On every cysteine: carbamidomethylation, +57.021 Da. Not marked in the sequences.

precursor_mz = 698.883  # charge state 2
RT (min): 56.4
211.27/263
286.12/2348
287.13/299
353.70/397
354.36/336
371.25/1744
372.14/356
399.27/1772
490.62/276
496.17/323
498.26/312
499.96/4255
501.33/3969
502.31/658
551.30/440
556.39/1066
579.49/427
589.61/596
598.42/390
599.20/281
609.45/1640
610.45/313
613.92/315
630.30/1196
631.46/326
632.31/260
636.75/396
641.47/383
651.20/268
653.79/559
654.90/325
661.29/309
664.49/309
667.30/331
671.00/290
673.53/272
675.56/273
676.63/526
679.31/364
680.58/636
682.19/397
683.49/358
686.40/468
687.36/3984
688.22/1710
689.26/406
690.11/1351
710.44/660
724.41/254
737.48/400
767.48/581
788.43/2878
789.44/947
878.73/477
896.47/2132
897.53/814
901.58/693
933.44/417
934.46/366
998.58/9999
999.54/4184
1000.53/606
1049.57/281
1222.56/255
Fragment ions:
- 286.12: b3
- 371.25: a4
- 399.27: b4
- 496.17: b5
- 499.96: y9^2+
- 501.33: y4
- 502.31: y4 iso1
- 556.39: y10^2+
- 609.45: b6
- 610.45: b6 iso1
- 613.92: y11^2+
- 630.30: y5
- 631.46: y5 iso1
- 687.36: y6
- 688.22: y6 iso1
- 690.11: precursor-H2O^2+
- 710.44: b7
- 767.48: b8
- 788.43: y7
- 789.44: y7 iso1
- 896.47: b9
- 897.53: b9 iso1
- 901.58: y8
- 998.58: y9
- 999.54: y9 iso1
- 1222.56: b12
Possible peptides:
  GLDLPITGEPTQR, probability 99%
Mods: none
Intensity explained: 78%
Bond coverage: 9 of 12
Order not shown by the fragments: G1-L2, P10-Q12

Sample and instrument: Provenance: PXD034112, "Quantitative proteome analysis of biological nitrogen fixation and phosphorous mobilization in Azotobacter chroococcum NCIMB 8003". Label-free quantitative proteomics of the free-living diazotroph Azotobacter chroococcum grown under nitrogen-fixing (diazotrophic) and/or phosphorus-mobilizing conditions. Cells were sampled at matched growth and consumption rates to compare proteome changes between conditions. The dataset was later reanalysed to test how statistical methods affect functional enrichment. Recorded for this sample: organism: Azotobacter chroococcum; strain: NCIMB 8003; material: cells. Digestion: trypsin. For these measurements the instrument was Orbitrap Fusion and fragmentation was done by CID. Low-resolution MS/MS; allow 0.5 m/z on fragment masses.